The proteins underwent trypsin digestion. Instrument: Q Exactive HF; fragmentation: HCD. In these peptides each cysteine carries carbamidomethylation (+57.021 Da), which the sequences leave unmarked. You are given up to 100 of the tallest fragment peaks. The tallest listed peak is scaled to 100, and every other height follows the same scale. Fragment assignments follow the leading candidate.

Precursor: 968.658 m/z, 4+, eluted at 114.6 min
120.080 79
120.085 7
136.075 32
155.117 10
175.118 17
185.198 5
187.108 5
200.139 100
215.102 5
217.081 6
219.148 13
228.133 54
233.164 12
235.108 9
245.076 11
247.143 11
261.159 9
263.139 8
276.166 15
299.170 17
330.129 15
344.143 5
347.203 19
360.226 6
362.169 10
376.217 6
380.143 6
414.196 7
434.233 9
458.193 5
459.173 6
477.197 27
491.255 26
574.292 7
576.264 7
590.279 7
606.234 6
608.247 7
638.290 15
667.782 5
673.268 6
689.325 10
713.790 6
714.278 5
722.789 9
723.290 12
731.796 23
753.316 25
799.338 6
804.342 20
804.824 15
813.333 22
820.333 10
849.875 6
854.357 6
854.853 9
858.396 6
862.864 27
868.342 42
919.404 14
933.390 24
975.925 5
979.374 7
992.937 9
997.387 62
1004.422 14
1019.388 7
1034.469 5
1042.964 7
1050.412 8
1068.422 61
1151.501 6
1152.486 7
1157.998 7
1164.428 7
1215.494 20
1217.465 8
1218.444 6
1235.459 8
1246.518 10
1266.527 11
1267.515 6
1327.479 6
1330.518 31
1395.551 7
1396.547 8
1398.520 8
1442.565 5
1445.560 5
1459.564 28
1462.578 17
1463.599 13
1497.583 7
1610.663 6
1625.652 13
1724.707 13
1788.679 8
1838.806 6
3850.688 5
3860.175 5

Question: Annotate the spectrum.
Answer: [(120.080, "immonium F"), (136.075, "immonium Y"), (175.118, "y(1)"), (187.108, "internal VD-CO"), (200.139, "a(2)"), (215.102, "internal VD"), (217.081, "internal TD"), (219.148, "internal FV-CO"), (228.133, "b(2)"), (233.164, "internal IF-CO"), (245.076, "internal ED"), (247.143, "internal FV"), (261.159, "internal IF"), (263.139, "internal YV"), (276.166, "y(2)"), (299.170, "b(3)"), (330.129, "internal VDD"), (344.143, "internal DVE"), (347.203, "y(3)"), (360.226, "internal VIF"), (362.169, "internal FVD"), (380.143, "internal SEY"), (414.196, "b(4)"), (434.233, "y(4)"), (459.173, "internal DDVE"), (477.197, "internal FVDD"), (491.255, "y(5)"), (574.292, "y(6)-CH4SO"), (608.247, "y(11)++"), (638.290, "y(6)"), (722.789, "b(14)-H2O++"), (723.290, "b(14)-NH3++"), (731.796, "b(14)++"), (753.316, "y(7)"), (804.342, "y(8)-CH4SO"), (804.824, "b(15)-NH3++"), (813.333, "b(15)++"), (854.357, "b(16)-NH3++"), (854.853, "b(16)-NH3++ 13C"), (858.396, "b(8)"), (862.864, "b(16)++"), (868.342, "y(8)"), (919.404, "b(17)++"), (933.390, "y(9)-CH4SO"), (979.374, "y(9)-H2O"), (992.937, "b(18)++"), (997.387, "y(9)"), (1004.422, "y(10)-CH4SO"), (1050.412, "y(10)-H2O"), (1068.422, "y(10)"), (1215.494, "y(11)"), (1246.518, "b(12)"), (1330.518, "y(12)"), (1445.560, "b(14)-NH3"), (1459.564, "y(13)"), (1462.578, "b(14)"), (1625.652, "b(15)"), (1724.707, "b(16)"), (1788.679, "y(16)")]

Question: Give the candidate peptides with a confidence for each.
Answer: {"NIADSKNDN(+0.98)GTDSEYVIFVDDVEDFAEDDM(+15.99)GSATR": "90%"}

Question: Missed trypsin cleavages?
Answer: missed=1; after K6.

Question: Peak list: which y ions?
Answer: y1, y2, y3, y4, y5, y6, y7, y8, y9, y10, y11, y12, y13 and y16.

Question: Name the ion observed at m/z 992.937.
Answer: Ion b(18)++ is the peak at m/z 992.937: the first 18 residues (NIADSKNDNGTDSEYVIF), charge 2+.

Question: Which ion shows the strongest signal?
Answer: m/z 200.139 = a(2); the first 2 residues (NI), charge 1+, minus CO.